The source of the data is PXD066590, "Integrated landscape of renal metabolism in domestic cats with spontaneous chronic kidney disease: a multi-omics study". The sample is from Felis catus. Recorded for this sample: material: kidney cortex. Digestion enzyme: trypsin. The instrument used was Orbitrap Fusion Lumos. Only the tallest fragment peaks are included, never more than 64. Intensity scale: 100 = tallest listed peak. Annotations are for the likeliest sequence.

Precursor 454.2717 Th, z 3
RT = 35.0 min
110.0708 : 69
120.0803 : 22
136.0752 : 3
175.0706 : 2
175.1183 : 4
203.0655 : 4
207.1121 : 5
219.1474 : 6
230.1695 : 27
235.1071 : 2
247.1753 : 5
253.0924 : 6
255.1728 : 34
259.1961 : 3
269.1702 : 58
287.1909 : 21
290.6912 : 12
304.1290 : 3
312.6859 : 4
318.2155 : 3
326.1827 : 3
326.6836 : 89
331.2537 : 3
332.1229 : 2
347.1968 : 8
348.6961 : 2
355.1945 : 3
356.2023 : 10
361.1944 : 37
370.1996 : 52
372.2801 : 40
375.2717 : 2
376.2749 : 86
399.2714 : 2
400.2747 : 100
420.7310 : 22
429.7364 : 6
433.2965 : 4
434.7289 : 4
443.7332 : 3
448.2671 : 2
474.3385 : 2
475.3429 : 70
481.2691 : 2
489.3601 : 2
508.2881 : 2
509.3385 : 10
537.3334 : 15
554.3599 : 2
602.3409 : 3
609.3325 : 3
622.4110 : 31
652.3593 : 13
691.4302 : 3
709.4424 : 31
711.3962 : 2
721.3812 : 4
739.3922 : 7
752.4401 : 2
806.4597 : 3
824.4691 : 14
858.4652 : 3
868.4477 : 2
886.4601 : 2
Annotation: 376.2749 -> y1, 475.3429 -> y2, 622.4110 -> y3, 709.4424 -> y4, 824.4691 -> y5, 481.2691 -> y6(2+), 287.1909 -> b1, 400.2747 -> b2, 537.3334 -> b3, 269.1702 -> b3(2+), 652.3593 -> b4, 326.6836 -> b4(2+), 739.3922 -> b5, 370.1996 -> b5(2+), 886.4601 -> b6, 443.7332 -> b6(2+), 691.4302 -> y4-H2O, 806.4597 -> y5-H2O, 721.3812 -> b5-H2O, 361.1944 -> b5-H2O(2+), 868.4477 -> b6-H2O, 434.7289 -> b6-H2O(2+), 259.1961 -> a1, 372.2801 -> a2, 509.3385 -> a3, 711.3962 -> a5, 858.4652 -> a6, 448.2671 -> precursor-H2O(3+), 175.0706 -> internal-DS-CO, 203.0655 -> internal-DS, 207.1121 -> internal-SF-CO, 235.1071 -> internal-SF, 253.0924 -> internal-HD, 110.0708 -> immonium H, 120.0803 -> immonium F, 230.1695 -> whole tag
Candidate: [+229.1629]-GIHDSFVK[+229.1629] [99%]
Mods: a TMT 6/10/11-plex tag on the N-terminus and a TMT 6/10/11-plex tag on K8 | Monoisotopic mass: 1359.7916 Da | Bonds covered: 7 of 7 | Source protein: Succinate-semialdehyde dehydrogenase (ALDH5A1, A0ABI7ZDB1) | Protein positions: 339-346 | Stretches of unproven order: none